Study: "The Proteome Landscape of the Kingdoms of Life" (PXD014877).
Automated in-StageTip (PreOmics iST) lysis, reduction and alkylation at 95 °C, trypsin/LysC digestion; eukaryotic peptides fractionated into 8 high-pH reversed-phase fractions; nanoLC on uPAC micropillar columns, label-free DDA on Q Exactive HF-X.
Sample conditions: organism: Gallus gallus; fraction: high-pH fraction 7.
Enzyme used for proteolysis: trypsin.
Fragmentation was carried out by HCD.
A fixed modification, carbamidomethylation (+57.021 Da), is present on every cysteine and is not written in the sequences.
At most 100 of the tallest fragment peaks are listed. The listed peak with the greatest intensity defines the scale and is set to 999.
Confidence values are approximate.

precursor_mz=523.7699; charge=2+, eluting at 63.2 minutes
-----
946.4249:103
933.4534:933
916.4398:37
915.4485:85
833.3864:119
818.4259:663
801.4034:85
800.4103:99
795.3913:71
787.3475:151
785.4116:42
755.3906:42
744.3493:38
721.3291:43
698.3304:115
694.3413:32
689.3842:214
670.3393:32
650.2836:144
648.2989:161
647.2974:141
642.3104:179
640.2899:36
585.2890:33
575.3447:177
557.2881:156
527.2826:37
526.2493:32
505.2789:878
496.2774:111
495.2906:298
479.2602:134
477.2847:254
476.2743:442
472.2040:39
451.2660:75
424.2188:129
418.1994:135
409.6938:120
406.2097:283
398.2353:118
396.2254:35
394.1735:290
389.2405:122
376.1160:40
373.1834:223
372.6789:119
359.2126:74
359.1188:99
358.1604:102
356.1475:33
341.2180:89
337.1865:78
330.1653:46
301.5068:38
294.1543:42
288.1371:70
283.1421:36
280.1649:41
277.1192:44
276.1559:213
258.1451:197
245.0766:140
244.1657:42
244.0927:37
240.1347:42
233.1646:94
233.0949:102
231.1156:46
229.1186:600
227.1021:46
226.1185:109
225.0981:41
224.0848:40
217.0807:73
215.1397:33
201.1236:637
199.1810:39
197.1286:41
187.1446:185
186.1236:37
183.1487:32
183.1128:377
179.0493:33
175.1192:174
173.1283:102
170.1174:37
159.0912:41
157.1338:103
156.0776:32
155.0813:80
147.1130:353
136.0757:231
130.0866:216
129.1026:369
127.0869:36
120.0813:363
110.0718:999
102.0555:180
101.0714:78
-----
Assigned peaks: y1 +K at 147.1130, y2 +E at 276.1559, y3 +L at 389.2405, y4 +S at 476.2743, y5 +V at 575.3447, y6 +N at 689.3842, y7 +E at 818.4259, y8 +D at 933.4534, b2 +LD at 229.1186, b3 +E at 358.1604, b4 +N at 472.2040, y1-H2O at 129.1026, y1-NH3 at 130.0866, y2-H2O at 258.1451, y7-H2O at 800.4103, y7-NH3 at 801.4034, y8-H2O at 915.4485, b6-H2O at 640.2899, a2 at 201.1236, a3 at 330.1653, internal DEN at 359.1188, Imm-E at 102.0555
Proposed sequence: LDENVSLEK [99%]
Modified residues: none
Matched intensity: 39%
Cleavages seen: 8 of 8
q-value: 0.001
Precursor neutral mass: 1045.525 Da